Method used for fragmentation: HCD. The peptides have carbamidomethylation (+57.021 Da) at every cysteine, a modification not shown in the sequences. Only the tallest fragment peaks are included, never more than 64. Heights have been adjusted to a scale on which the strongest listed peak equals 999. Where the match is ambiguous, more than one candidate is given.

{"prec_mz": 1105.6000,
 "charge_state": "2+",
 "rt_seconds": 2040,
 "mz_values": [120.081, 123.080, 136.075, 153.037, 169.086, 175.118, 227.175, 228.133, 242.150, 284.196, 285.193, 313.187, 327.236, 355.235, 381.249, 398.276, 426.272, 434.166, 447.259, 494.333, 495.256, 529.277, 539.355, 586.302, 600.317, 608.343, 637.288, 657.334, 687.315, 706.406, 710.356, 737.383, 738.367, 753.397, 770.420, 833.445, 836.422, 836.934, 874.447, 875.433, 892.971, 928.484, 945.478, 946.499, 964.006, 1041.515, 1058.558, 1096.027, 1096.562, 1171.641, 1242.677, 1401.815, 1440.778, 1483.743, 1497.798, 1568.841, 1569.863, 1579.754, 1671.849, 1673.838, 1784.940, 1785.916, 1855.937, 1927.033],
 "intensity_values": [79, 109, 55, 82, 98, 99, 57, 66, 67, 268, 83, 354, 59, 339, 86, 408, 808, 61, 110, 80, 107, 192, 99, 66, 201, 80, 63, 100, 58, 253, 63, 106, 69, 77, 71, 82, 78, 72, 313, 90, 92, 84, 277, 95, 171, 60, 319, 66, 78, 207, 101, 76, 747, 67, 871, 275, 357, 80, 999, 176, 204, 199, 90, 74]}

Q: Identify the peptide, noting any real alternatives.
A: LIAAICAGPTALLAHEIGFGSK (prob. 98%)

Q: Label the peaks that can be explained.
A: y15 at 1497.798 | y14 at 1440.778 | y10 at 1058.558 | y8 at 874.447 | y9 at 945.478 | y16 at 1568.841 | y11 at 1171.641 | y5 at 495.256 | y7 at 737.383 | y12 at 1242.677 | y6 at 608.343 | Imm-F at 120.081 | b8 at 770.420 | b2 at 227.175

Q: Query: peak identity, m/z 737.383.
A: That peak, m/z 737.383, is y7: the last 7 residues (EIGFGSK), charge 1+.

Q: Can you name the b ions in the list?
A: b2 and b8.